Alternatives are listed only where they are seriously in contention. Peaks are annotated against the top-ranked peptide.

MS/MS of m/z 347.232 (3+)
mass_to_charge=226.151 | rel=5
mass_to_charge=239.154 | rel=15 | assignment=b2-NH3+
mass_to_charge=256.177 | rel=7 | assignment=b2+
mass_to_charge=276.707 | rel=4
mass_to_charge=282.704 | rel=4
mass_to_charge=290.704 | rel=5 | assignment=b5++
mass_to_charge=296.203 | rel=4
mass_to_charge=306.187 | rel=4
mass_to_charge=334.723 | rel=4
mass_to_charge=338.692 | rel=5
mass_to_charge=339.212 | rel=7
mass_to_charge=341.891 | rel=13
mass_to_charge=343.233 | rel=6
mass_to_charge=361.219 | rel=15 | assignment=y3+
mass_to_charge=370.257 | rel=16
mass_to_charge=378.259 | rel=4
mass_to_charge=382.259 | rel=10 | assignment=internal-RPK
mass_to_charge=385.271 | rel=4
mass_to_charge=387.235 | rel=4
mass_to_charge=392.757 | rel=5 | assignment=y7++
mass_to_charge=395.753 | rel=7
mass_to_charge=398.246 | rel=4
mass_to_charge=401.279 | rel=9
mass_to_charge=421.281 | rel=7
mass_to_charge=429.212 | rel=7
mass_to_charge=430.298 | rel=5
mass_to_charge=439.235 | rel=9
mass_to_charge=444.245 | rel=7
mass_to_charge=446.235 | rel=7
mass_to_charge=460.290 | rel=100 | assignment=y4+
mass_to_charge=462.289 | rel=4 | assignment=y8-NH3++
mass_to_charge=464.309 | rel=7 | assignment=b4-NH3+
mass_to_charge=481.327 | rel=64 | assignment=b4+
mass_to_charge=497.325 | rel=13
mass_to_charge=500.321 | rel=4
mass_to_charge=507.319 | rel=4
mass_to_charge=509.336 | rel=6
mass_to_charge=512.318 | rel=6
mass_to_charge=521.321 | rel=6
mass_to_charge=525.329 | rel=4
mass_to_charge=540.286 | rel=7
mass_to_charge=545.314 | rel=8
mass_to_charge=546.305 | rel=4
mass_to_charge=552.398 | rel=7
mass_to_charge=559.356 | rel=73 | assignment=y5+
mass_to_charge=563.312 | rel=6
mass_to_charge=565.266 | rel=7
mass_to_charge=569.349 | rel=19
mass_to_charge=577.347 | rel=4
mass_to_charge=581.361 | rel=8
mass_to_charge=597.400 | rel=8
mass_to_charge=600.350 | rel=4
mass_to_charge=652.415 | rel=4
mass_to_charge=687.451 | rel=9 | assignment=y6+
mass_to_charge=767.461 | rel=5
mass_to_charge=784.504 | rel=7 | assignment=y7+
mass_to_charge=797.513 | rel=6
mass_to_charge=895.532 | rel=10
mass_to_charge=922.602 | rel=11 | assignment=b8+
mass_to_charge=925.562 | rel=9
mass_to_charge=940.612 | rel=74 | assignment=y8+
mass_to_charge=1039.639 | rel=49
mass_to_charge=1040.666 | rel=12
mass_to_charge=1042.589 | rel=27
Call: VRPKVVRSV (0.99)
Molecular formula: C46H86N16O11 | Calculated monoisotopic mass: 1038.6662 Da | Cleavages seen: 7 of 8 | Organism: Homo sapiens | Measured neutral mass: 1038.674 Da

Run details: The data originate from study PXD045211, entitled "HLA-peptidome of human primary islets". Sample: Homo sapiens. Sample conditions: material: pancreatic islets; clinical group: non-diabetic donor; treatment: none (untreated); extract: HLA class I-bound peptides (W6/32 immunoprecipitation). Undigested sample; no protease applied. The instrument used was timsTOF SCP.